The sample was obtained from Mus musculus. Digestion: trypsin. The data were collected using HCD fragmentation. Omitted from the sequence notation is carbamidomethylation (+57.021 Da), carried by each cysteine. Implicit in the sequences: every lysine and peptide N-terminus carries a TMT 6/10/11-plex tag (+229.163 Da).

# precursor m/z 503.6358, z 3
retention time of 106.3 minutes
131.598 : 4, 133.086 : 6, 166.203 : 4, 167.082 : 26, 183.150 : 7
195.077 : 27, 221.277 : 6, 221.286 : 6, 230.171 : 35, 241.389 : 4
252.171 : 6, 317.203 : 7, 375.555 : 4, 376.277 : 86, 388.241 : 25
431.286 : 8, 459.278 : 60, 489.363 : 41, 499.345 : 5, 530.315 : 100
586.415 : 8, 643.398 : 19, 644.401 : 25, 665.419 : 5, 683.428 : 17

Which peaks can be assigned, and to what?
  230.171 cleaved tag
  317.203 b1
  376.277 y1
  388.241 b2
  431.286 a3
  459.278 b3
  489.363 y2
  530.315 b4
  586.415 y3
  643.398 b5

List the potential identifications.
1. SAAALLS[Phospho]PIK (0.99)

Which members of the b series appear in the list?
b1, b2, b3, b4 and b5.

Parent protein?
480-kDa ankyrinG (Ank3, W6PPR4), residues 1847 to 1856.